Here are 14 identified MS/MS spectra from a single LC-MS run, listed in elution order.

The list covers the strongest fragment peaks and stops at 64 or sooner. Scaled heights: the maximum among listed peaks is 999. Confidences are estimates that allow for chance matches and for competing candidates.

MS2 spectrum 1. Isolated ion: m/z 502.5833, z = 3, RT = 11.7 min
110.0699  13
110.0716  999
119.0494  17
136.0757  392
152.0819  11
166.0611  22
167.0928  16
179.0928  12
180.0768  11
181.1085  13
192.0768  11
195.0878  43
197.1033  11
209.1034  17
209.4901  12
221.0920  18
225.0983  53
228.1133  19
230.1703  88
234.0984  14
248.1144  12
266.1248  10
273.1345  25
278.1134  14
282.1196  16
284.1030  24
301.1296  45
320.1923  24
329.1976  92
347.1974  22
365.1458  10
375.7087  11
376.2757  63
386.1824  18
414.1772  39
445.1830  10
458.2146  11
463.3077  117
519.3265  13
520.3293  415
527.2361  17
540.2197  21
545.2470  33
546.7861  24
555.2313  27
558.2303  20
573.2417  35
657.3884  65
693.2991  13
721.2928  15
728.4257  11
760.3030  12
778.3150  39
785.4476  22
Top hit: [Acetyl]-AYHSGYGAHGSK[TMT6plex], probability 99%
Mods: acetylation on the N-terminus and a TMT 6/10/11-plex tag on K12
Chemical formula: C64[13C]4H97N18[15N]O20
Precursor neutral mass: 1504.728 Da
Order not shown by the fragments: A1-H3, S4-G5
Fragment ions: 376.2757 (y1), 463.3077 (y2), 520.3293 (y3), 657.3884 (y4), 329.1976 (y4++), 728.4257 (y5), 785.4476 (y6), 546.7861 (y9++), 414.1772 (b3), 558.2303 (b5), 721.2928 (b6), 778.3150 (b7), 320.1923 (y4-H2O++), 540.2197 (b5-H2O), 760.3030 (b7-H2O), 386.1824 (a3), 693.2991 (a6), 167.0928 (internal-HG-CO), 181.1085 (internal-AH-CO), 195.0878 (internal-HG), 197.1033 (internal-HS-CO), 209.1034 (internal-AH), 221.0920 (internal-GY), 225.0983 (internal-HS), 266.1248 (internal-GAH), 273.1345 (internal-YH-CO), 278.1134 (internal-GYG), 282.1196 (internal-HSG), 301.1296 (internal-YH), 365.1458 (internal-SGYG), 445.1830 (internal-YHSG), 110.0716 (imm(H)), 136.0757 (imm(Y)), 230.1703 (cleaved tag)

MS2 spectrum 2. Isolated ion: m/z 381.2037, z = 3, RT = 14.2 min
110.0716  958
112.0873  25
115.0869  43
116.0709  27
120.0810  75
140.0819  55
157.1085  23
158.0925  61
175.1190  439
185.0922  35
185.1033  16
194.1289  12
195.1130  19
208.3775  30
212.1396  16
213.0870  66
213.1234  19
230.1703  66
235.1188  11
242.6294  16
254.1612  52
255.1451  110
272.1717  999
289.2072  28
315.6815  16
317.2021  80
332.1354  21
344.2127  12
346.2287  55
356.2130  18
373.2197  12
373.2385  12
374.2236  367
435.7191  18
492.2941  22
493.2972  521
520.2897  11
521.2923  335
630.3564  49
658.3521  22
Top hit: [TMT6plex]-SGFHPDPR, probability 99%
Mods: a TMT 6/10/11-plex tag on the N-terminus
Chemical formula: C48[13C]4H77N14[15N]O14
Precursor neutral mass: 1140.589 Da
Order not shown by the fragments: P5-D6
Fragment ions: 175.1190 (y1), 272.1717 (y2), 242.6294 (y4++), 317.2021 (b1), 374.2236 (b2), 521.2923 (b3), 658.3521 (b4), 435.7191 (b6++), 157.1085 (y1-H2O), 158.0925 (y1-NH3), 254.1612 (y2-H2O), 255.1451 (y2-NH3), 356.2130 (b2-H2O), 289.2072 (a1), 346.2287 (a2), 493.2972 (a3), 630.3564 (a4), 185.0922 (internal-PD-CO), 213.0870 (internal-PD), 235.1188 (internal-HP), 110.0716 (imm(H)), 112.0873 (imm(R-NH3)), 120.0810 (imm(F)), 230.1703 (cleaved tag)

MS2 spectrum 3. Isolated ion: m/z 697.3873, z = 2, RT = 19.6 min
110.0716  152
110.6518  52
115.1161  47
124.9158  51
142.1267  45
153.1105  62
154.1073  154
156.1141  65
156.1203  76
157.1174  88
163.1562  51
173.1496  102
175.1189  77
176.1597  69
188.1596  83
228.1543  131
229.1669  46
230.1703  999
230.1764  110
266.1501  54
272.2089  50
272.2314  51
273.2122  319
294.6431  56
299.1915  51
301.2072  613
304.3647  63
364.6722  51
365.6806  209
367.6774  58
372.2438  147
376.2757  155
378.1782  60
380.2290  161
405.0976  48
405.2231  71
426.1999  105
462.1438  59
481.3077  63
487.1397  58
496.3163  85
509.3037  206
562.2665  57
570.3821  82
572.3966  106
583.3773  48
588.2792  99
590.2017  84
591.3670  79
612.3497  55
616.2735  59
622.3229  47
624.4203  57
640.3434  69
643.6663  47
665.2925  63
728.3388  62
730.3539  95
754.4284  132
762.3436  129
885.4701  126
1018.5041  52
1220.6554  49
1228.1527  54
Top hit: [TMT6plex]-AAHMYSGAK[TMT6plex], probability 99%
Mods: a TMT 6/10/11-plex tag on the N-terminus and a TMT 6/10/11-plex tag on K9
Chemical formula: C56[13C]8H102N14[15N]2O16S
Precursor neutral mass: 1392.760 Da
Order not shown by the fragments: S6-A8
Fragment ions: 376.2757 (y1), 591.3670 (y4), 754.4284 (y5), 885.4701 (y6), 301.2072 (b1), 372.2438 (b2), 509.3037 (b3), 640.3434 (b4), 1018.5041 (b8), 273.2122 (a1), 481.3077 (a3), 612.3497 (a4), 110.0716 (imm(H)), 230.1703 (cleaved tag)

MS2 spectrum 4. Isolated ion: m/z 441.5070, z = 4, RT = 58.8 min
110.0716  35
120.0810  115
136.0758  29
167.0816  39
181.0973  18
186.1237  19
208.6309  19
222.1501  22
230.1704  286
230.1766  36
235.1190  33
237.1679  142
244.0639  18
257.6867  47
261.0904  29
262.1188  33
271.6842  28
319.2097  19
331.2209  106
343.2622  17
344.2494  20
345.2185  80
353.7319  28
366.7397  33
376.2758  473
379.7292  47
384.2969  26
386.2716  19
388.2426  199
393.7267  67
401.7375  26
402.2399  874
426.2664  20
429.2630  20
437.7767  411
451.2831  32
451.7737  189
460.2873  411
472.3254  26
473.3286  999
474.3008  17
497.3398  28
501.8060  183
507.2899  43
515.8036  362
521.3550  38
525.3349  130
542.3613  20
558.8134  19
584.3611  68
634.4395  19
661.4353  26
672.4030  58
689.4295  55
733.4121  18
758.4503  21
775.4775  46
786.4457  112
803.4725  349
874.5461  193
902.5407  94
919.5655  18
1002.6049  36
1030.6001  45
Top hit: [TMT6plex]-RGVFNVQMEPK[TMT6plex], probability 99%
Mods: a TMT 6/10/11-plex tag on the N-terminus and a TMT 6/10/11-plex tag on K11
Chemical formula: C73[13C]8H133N19[15N]2O20S
Precursor neutral mass: 1761.999 Da
Order not shown by the fragments: M8-E9
Fragment ions: 376.2758 (y1), 473.3286 (y2), 237.1679 (y2++), 733.4121 (y4), 386.2716 (b1), 222.1501 (b2++), 542.3613 (b3), 271.6842 (b3++), 689.4295 (b4), 345.2185 (b4++), 803.4725 (b5), 402.2399 (b5++), 902.5407 (b6), 451.7737 (b6++), 1030.6001 (b7), 515.8036 (b7++), 584.3611 (y3-H2O), 426.2664 (b2-NH3), 525.3349 (b3-NH3), 672.4030 (b4-NH3), 786.4457 (b5-NH3), 393.7267 (b5-NH3++), 507.2899 (b7-NH3++), 661.4353 (a4), 775.4775 (a5), 874.5461 (a6), 1002.6049 (a7), 261.0904 (internal-ME), 262.1188 (internal-FN), 120.0810 (imm(F)), 230.1704 (cleaved tag)

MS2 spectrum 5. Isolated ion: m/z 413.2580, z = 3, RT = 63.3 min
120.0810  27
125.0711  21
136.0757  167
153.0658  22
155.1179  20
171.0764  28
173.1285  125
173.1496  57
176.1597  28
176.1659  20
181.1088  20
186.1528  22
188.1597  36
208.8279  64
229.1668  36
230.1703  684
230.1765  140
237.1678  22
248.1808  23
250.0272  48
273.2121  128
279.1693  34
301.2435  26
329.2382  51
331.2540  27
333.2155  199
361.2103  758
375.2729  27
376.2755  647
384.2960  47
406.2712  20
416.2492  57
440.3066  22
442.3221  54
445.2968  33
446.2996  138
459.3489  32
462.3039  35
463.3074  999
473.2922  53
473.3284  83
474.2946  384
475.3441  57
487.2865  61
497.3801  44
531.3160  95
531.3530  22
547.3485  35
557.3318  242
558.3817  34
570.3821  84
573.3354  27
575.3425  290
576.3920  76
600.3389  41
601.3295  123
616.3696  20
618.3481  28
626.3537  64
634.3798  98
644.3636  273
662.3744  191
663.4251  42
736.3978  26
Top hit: [TMT6plex]-MITSLSK[TMT6plex], probability 99%
Mods: a TMT 6/10/11-plex tag on the N-terminus and a TMT 6/10/11-plex tag on K7
Chemical formula: C49[13C]8H102N10[15N]2O15S
Precursor neutral mass: 1236.752 Da
Order not shown by the fragments: none
Fragment ions: 376.2755 (y1), 463.3074 (y2), 576.3920 (y3), 663.4251 (y4), 361.2103 (b1), 474.2946 (b2), 575.3425 (b3), 662.3744 (b4), 445.2968 (y2-H2O), 558.3817 (y3-H2O), 557.3318 (b3-H2O), 644.3636 (b4-H2O), 333.2155 (a1), 446.2996 (a2), 547.3485 (a3), 634.3798 (a4), 230.1703 (cleaved tag)

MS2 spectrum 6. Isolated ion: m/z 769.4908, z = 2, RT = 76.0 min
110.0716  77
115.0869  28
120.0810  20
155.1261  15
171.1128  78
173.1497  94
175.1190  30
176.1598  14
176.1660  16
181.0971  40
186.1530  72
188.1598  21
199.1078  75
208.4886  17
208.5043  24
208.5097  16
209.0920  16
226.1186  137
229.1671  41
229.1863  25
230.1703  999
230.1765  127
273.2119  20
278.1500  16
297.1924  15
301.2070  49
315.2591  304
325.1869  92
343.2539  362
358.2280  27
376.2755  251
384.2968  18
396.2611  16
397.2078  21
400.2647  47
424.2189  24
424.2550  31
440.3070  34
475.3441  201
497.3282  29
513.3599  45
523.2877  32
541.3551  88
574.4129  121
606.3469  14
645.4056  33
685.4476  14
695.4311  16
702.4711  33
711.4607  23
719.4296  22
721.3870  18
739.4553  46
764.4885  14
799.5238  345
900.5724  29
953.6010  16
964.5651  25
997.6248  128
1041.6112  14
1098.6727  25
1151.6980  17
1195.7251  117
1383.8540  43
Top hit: [TMT6plex]-LPTPTPQVVK[TMT6plex], probability 99%
Mods: a TMT 6/10/11-plex tag on the N-terminus and a TMT 6/10/11-plex tag on K10
Chemical formula: C66[13C]8H126N14[15N]2O18
Precursor neutral mass: 1536.967 Da
Order not shown by the fragments: none
Fragment ions: 376.2755 (y1), 475.3441 (y2), 574.4129 (y3), 702.4711 (y4), 799.5238 (y5), 400.2647 (y5++), 900.5724 (y6), 997.6248 (y7), 1098.6727 (y8), 1195.7251 (y9), 343.2539 (b1), 440.3070 (b2), 541.3551 (b3), 739.4553 (b5), 964.5651 (b7), 685.4476 (y4-NH3), 315.2591 (a1), 513.3599 (a3), 711.4607 (a5), 171.1128 (internal-PT-CO), 181.0971 (internal-PT-H2O), 199.1078 (internal-PT), 226.1186 (internal-PQ), 325.1869 (internal-PQV), 397.2078 (internal-PTPT), 424.2189 (internal-PTPQ), 424.2550 (internal-PQVV), 523.2877 (internal-PTPQV), 230.1703 (cleaved tag)

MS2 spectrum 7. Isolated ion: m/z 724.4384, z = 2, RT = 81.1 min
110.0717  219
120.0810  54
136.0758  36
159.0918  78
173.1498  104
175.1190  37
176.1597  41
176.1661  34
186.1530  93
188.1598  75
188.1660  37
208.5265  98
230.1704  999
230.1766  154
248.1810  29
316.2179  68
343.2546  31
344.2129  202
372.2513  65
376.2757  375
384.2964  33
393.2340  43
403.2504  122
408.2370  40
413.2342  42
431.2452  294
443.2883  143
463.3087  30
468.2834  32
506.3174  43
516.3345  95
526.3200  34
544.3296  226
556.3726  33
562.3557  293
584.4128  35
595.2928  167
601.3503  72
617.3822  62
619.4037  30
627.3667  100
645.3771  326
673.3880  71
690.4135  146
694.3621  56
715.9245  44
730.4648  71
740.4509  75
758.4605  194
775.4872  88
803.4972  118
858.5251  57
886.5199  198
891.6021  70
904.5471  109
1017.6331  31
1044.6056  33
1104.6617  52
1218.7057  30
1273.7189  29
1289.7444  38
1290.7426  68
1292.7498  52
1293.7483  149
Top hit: [TMT6plex]-NSLTLQWK[TMT6plex], probability 99%
Mods: a TMT 6/10/11-plex tag on the N-terminus and a TMT 6/10/11-plex tag on K8
Chemical formula: C61[13C]8H112N14[15N]2O17
Precursor neutral mass: 1446.862 Da
Order not shown by the fragments: none
Fragment ions: 376.2757 (y1), 562.3557 (y2), 690.4135 (y3), 803.4972 (y4), 904.5471 (y5), 1017.6331 (y6), 1104.6617 (y7), 344.2129 (b1), 431.2452 (b2), 544.3296 (b3), 645.3771 (b4), 758.4605 (b5), 886.5199 (b6), 673.3880 (y3-NH3), 413.2342 (b2-H2O), 526.3200 (b3-H2O), 627.3667 (b4-H2O), 740.4509 (b5-H2O), 316.2179 (a1), 403.2504 (a2), 516.3345 (a3), 617.3822 (a4), 730.4648 (a5), 858.5251 (a6), 715.9245 (precursor-NH3++), 159.0918 (imm(W)), 230.1704 (cleaved tag)

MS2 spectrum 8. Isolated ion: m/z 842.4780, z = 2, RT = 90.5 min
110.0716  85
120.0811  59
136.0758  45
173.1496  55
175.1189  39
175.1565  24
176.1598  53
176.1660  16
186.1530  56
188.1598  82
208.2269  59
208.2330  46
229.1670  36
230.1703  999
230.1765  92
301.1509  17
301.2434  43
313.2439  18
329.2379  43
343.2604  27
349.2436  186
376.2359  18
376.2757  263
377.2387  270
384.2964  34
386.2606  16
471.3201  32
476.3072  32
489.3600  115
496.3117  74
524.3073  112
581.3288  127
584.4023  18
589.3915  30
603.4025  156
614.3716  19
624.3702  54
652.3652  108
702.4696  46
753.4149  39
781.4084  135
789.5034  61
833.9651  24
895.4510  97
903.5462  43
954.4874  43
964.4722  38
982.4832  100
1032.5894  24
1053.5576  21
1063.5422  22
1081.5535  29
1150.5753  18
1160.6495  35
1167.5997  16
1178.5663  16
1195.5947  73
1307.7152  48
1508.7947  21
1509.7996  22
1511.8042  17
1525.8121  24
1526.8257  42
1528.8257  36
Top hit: [TMT6plex]-FFGAENSVNLK[TMT6plex], probability 99%
Mods: a TMT 6/10/11-plex tag on the N-terminus and a TMT 6/10/11-plex tag on K11
Chemical formula: C72[13C]8H124N16[15N]2O21
Precursor neutral mass: 1682.941 Da
Order not shown by the fragments: none
Fragment ions: 376.2757 (y1), 489.3600 (y2), 603.4025 (y3), 702.4696 (y4), 789.5034 (y5), 903.5462 (y6), 1032.5894 (y7), 1160.6495 (y9), 1307.7152 (y10), 377.2387 (b1), 524.3073 (b2), 581.3288 (b3), 652.3652 (b4), 781.4084 (b5), 895.4510 (b6), 982.4832 (b7), 1081.5535 (b8), 1195.5947 (b9), 964.4722 (b7-H2O), 1063.5422 (b8-H2O), 1178.5663 (b9-NH3), 349.2436 (a1), 496.3117 (a2), 624.3702 (a4), 753.4149 (a5), 954.4874 (a7), 1053.5576 (a8), 1167.5997 (a9), 833.9651 (precursor-NH3++), 301.1509 (internal-NSV), 120.0811 (imm(F)), 230.1703 (cleaved tag)

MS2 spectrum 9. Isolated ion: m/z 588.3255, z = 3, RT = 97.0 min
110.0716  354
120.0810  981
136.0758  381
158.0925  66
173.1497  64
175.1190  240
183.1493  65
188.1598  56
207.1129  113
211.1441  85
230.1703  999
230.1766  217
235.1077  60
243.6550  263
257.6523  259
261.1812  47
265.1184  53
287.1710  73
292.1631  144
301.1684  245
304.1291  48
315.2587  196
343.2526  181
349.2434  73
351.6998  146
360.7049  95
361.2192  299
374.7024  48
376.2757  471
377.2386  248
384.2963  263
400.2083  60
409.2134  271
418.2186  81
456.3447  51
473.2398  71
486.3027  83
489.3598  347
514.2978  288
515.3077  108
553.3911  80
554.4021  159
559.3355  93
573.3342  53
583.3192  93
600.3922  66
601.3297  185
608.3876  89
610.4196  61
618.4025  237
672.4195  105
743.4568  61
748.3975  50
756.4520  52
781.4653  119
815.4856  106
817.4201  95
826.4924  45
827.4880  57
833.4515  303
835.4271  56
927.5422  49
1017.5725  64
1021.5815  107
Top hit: [TMT6plex]-FHSFSFYELK[TMT6plex], probability 99%
Mods: a TMT 6/10/11-plex tag on the N-terminus and a TMT 6/10/11-plex tag on K10
Chemical formula: C81[13C]8H125N15[15N]2O20
Precursor neutral mass: 1761.955 Da
Order not shown by the fragments: none
Fragment ions: 376.2757 (y1), 489.3598 (y2), 618.4025 (y3), 781.4653 (y4), 377.2386 (b1), 514.2978 (b2), 257.6523 (b2++), 601.3297 (b3), 301.1684 (b3++), 748.3975 (b4), 374.7024 (b4++), 835.4271 (b5), 418.2186 (b5++), 600.3922 (y3-H2O), 583.3192 (b3-H2O), 292.1631 (b3-H2O++), 817.4201 (b5-H2O), 409.2134 (b5-H2O++), 349.2434 (a1), 486.3027 (a2), 573.3342 (a3), 207.1129 (internal-SF-CO), 235.1077 (internal-SF), 110.0716 (imm(H)), 120.0810 (imm(F)), 136.0758 (imm(Y)), 230.1703 (cleaved tag)

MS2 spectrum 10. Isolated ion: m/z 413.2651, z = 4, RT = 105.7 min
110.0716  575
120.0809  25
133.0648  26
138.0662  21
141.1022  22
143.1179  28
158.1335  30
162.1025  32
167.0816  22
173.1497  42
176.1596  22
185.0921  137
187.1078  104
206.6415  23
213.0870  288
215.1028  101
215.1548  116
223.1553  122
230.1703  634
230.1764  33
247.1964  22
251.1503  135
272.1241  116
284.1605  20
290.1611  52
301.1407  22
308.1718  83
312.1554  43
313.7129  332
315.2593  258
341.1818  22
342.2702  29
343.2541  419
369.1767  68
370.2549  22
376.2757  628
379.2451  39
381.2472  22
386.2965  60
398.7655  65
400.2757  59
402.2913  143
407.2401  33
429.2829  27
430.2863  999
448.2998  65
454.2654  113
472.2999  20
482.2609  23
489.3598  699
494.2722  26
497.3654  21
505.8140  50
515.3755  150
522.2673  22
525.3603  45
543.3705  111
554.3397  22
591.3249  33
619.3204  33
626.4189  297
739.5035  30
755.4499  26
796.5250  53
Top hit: [TMT6plex]-ISIPDVGLHLK[TMT6plex], probability 99%
Mods: a TMT 6/10/11-plex tag on the N-terminus and a TMT 6/10/11-plex tag on K11
Chemical formula: C71[13C]8H134N16[15N]2O19
Precursor neutral mass: 1649.031 Da
Order not shown by the fragments: none
Fragment ions: 376.2757 (y1), 489.3598 (y2), 626.4189 (y3), 313.7129 (y3++), 739.5035 (y4), 370.2549 (y4++), 796.5250 (y5), 398.7655 (y5++), 448.2998 (y6++), 505.8140 (y7++), 554.3397 (y8++), 343.2541 (b1), 430.2863 (b2), 543.3705 (b3), 755.4499 (b5), 525.3603 (b3-H2O), 315.2593 (a1), 402.2913 (a2), 515.3755 (a3), 185.0921 (internal-PD-CO), 187.1078 (internal-DV-CO), 213.0870 (internal-PD), 215.1028 (internal-DV), 223.1553 (internal-LH-CO), 251.1503 (internal-LH), 272.1241 (internal-DVG), 308.1718 (internal-GLH), 312.1554 (internal-PDV), 369.1767 (internal-PDVG), 407.2401 (internal-VGLH), 482.2609 (internal-PDVGL), 619.3204 (internal-PDVGLH), 110.0716 (imm(H)), 230.1703 (cleaved tag)

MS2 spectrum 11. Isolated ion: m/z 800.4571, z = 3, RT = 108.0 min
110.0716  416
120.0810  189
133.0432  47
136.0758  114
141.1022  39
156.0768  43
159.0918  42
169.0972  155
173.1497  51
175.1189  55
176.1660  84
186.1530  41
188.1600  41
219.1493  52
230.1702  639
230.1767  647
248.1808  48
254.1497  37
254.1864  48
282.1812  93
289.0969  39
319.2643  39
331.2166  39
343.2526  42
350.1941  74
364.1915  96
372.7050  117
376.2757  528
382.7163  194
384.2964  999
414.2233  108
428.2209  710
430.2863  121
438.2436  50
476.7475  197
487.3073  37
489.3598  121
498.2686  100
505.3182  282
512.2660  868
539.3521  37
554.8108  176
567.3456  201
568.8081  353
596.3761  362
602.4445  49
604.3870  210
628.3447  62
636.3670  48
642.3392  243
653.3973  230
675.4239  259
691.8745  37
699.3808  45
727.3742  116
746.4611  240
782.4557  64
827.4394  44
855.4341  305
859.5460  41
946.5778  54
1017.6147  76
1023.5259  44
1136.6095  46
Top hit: [TMT6plex]-TVHC[Carbamidomethyl]QPAIFVASLAAVEK[TMT6plex], probability 99%
Mods: a TMT 6/10/11-plex tag on the N-terminus, carbamidomethylation on C4 and a TMT 6/10/11-plex tag on K18
Chemical formula: C103[13C]8H181N25[15N]2O29S
Precursor neutral mass: 2398.349 Da
Order not shown by the fragments: none
Fragment ions: 376.2757 (y1), 505.3182 (y2), 604.3870 (y3), 675.4239 (y4), 746.4611 (y5), 859.5460 (y6), 946.5778 (y7), 1017.6147 (y8), 331.2166 (b1), 430.2863 (b2), 567.3456 (b3), 727.3742 (b4), 364.1915 (b4++), 855.4341 (b5), 428.2209 (b5++), 476.7475 (b6++), 1023.5259 (b7), 512.2660 (b7++), 1136.6095 (b8), 568.8081 (b8++), 642.3392 (b9++), 691.8745 (b10++), 487.3073 (y2-H2O), 539.3521 (a3), 699.3808 (a4), 827.4394 (a5), 141.1022 (internal-PA-CO), 169.0972 (internal-PA), 282.1812 (internal-PAI), 289.0969 (internal-C[Carbamidomethyl]Q), 110.0716 (imm(H)), 120.0810 (imm(F)), 133.0432 (imm(C(cam))), 230.1702 (cleaved tag)

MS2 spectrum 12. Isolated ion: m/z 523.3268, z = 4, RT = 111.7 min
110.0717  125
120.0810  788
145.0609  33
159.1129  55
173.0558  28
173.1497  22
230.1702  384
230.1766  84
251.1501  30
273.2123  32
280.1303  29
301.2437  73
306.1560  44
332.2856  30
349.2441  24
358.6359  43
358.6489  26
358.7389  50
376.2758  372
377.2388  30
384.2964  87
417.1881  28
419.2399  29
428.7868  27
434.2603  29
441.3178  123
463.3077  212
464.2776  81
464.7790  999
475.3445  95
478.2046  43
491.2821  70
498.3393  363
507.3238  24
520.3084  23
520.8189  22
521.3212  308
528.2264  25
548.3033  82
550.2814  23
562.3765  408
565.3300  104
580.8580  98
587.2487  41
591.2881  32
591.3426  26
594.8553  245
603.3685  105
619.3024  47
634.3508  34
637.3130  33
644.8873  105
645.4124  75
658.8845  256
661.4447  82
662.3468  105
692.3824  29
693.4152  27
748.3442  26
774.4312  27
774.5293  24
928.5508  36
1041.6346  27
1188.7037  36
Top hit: [TMT6plex]-EK[TMT6plex]PDIFQLVSVK[TMT6plex], probability 99%
Mods: a TMT 6/10/11-plex tag on the N-terminus, a TMT 6/10/11-plex tag on K2 and a TMT 6/10/11-plex tag on K12
Chemical formula: C89[13C]12H167N18[15N]3O25
Precursor neutral mass: 2089.278 Da
Order not shown by the fragments: E1-K2, P3-D4
Fragment ions: 376.2758 (y1), 475.3445 (y2), 562.3765 (y3), 661.4447 (y4), 774.5293 (y5), 358.7389 (b2++), 928.5508 (b4), 464.7790 (b4++), 1041.6346 (b5), 521.3212 (b5++), 1188.7037 (b6), 594.8553 (b6++), 658.8845 (b7++), 120.0810 (imm(F)), 230.1702 (cleaved tag)

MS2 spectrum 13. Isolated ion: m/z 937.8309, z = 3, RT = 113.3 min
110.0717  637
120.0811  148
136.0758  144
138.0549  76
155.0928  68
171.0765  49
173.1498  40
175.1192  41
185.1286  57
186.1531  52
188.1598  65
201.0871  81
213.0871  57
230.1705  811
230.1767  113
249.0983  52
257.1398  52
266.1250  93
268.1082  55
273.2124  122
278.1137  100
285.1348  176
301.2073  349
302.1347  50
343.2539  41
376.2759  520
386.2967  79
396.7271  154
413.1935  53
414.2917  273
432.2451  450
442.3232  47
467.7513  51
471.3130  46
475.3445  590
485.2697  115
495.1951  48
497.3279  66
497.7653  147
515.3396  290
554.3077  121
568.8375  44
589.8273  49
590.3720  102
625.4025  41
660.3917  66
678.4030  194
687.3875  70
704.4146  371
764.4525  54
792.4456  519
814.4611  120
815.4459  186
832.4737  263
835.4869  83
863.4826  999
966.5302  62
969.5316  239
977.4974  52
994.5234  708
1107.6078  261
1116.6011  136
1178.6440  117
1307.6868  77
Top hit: [TMT6plex]-AITYNAMLAETSTVFHQNDVK[TMT6plex], probability 99%
Mods: a TMT 6/10/11-plex tag on the N-terminus and a TMT 6/10/11-plex tag on K21
Chemical formula: C119[13C]8H201N29[15N]2O38S
Precursor neutral mass: 2810.471 Da
Order not shown by the fragments: T11-V14
Fragment ions: 376.2759 (y1), 475.3445 (y2), 590.3720 (y3), 704.4146 (y4), 832.4737 (y5), 969.5316 (y6), 485.2697 (y6++), 1116.6011 (y7), 301.2073 (b1), 414.2917 (b2), 515.3396 (b3), 678.4030 (b4), 792.4456 (b5), 863.4826 (b6), 994.5234 (b7), 1107.6078 (b8), 1178.6440 (b9), 1307.6868 (b10), 687.3875 (y4-NH3), 814.4611 (y5-H2O), 815.4459 (y5-NH3), 497.3279 (b3-H2O), 660.3917 (b4-H2O), 977.4974 (b7-NH3), 273.2124 (a1), 386.2967 (a2), 764.4525 (a5), 835.4869 (a6), 966.5302 (a7), 185.1286 (internal-LA), 201.0871 (internal-AE), 257.1398 (internal-FH-CO), 266.1250 (internal-HQ), 278.1137 (internal-YN), 285.1348 (internal-FH), 302.1347 (internal-AET), 413.1935 (internal-FHQ), 495.1951 (internal-HQND), 110.0717 (imm(H)), 120.0811 (imm(F)), 136.0758 (imm(Y)), 230.1705 (cleaved tag)

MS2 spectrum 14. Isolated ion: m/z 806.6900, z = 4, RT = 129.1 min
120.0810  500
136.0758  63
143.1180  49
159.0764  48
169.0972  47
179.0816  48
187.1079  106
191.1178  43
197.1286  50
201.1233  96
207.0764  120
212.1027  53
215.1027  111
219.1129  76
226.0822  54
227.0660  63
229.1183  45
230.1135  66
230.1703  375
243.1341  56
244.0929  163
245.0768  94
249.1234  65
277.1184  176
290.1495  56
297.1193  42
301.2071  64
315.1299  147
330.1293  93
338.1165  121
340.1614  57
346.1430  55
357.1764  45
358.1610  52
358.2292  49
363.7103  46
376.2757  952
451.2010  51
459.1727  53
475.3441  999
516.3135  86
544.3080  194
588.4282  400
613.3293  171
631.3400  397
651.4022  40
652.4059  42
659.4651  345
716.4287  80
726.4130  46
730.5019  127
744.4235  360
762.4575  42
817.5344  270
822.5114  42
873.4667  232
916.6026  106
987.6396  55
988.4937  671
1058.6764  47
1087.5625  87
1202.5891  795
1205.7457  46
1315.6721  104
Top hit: [TMT6plex]-AGWSLEDVDIFEINEAFAAVSAAIVK[TMT6plex], probability 99%
Mods: a TMT 6/10/11-plex tag on the N-terminus and a TMT 6/10/11-plex tag on K26
Chemical formula: C143[13C]8H233N31[15N]2O44
Precursor neutral mass: 3222.731 Da
Order not shown by the fragments: F11-A16
Fragment ions: 376.2757 (y1), 475.3441 (y2), 588.4282 (y3), 659.4651 (y4), 730.5019 (y5), 817.5344 (y6), 916.6026 (y7), 987.6396 (y8), 1058.6764 (y9), 1205.7457 (y10), 301.2071 (b1), 358.2292 (b2), 544.3080 (b3), 631.3400 (b4), 744.4235 (b5), 873.4667 (b6), 988.4937 (b7), 1087.5625 (b8), 1202.5891 (b9), 1315.6721 (b10), 613.3293 (b4-H2O), 726.4130 (b5-H2O), 516.3135 (a3), 716.4287 (a5), 159.0764 (internal-SA), 169.0972 (internal-VS-H2O), 187.1079 (internal-VS), 191.1178 (internal-AF-CO), 201.1233 (internal-SL), 212.1027 (internal-SAA-H2O), 215.1027 (internal-DV), 219.1129 (internal-AF), 226.0822 (internal-NE-H2O), 227.0660 (internal-ED-H2O), 229.1183 (internal-DI), 230.1135 (internal-SAA), 243.1341 (internal-LE), 244.0929 (internal-NE), 245.0768 (internal-ED), 249.1234 (internal-FE-CO), 277.1184 (internal-FE), 290.1495 (internal-AFA), 297.1193 (internal-NEA-H2O), 315.1299 (internal-NEA), 330.1293 (internal-DVD), 357.1764 (internal-EIN), 358.1610 (internal-LED), 459.1727 (internal-EDVD), 120.0810 (imm(F)), 230.1703 (cleaved tag)

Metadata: Biological source: Homo sapiens. Sample conditions: run type: fraction series; material: cells; fraction: 7. Proteolysis was carried out with trypsin. Tandem mass spectra were obtained on Q Exactive HF by means of HCD fragmentation.